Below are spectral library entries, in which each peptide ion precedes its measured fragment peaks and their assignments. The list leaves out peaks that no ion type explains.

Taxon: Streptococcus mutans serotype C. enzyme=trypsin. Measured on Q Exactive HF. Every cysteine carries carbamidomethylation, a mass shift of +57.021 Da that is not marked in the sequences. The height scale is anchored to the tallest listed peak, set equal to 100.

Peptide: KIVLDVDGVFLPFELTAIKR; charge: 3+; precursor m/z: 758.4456
(157.1336, 3) internal-AI-CO
(175.1189, 14) y1
(185.1280, 4) internal-AI
(185.1647, 5) internal-IV-CO
(213.1588, 10) internal-IV
(217.1338, 12) internal-PF-CO
(229.1177, 4) internal-LD
(245.1294, 12) internal-PF
(303.2121, 3) y2
(374.1691, 10) internal-PFE
(416.2966, 4) y3
(487.3348, 5) y4
(537.8228, 23) y9^2+
(588.3837, 12) y5
(701.4625, 18) y6
(783.4486, 3) b7
(830.5119, 18) y7
(840.4852, 16) b8
(911.5506, 3) a9
(939.5496, 32) b9
(977.5797, 17) y8
(1057.5980, 4) y9-NH3
(1074.6281, 100) y9
(1086.6201, 24) b10
(1187.6978, 3) y10
(1188.7006, 3) y10 13C
(1199.6915, 6) b11
(1334.7869, 8) y11
(1490.8752, 4) y13
How sure: confident, 99%

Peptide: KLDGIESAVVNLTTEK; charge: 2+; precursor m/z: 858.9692
(129.1025, 100) y1-H2O
(130.0862, 44) y1-NH3
(147.1128, 53) y1
(258.1458, 48) y2-H2O
(276.1542, 52) y2
(286.1396, 23) internal-LDG
(357.2129, 22) b3
(377.2056, 8) y3
(415.1837, 8) internal-DGIE
(478.2511, 11) y4
(591.3286, 8) y5
(705.3702, 13) y6
(804.4506, 13) y7
(913.4975, 13) b9
(1061.5726, 25) y10
(1190.6113, 32) y11
(1360.7096, 10) y13
(1424.7690, 14) b14-NH3
(1441.7709, 27) b14
(1475.7535, 21) y14
(1571.8134, 10) y15-NH3
How sure: confident, 99%

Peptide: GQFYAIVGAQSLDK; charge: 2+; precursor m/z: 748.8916
(120.0809, 35) imm F
(129.0655, 8) internal-GA
(129.1020, 31) y1-H2O
(130.0861, 9) y1-NH3
(136.0755, 74) imm Y
(147.1125, 22) y1
(169.0605, 29) b2-NH3
(186.0871, 92) b2
(228.1338, 7) internal-VGA
(262.1401, 9) y2
(283.1430, 28) internal-FY-CO
(311.1397, 22) internal-FY
(333.1554, 34) b3
(382.1758, 28) internal-FYA
(462.2549, 24) y4
(567.2535, 7) b5
(661.3604, 12) y6
(718.3740, 100) y7
(817.4394, 73) y8
(818.4302, 11) b8-H2O
(930.5317, 38) y9
(1001.5569, 42) y10
(1164.6187, 25) y11
(1311.6746, 10) y12
How sure: confident, 99%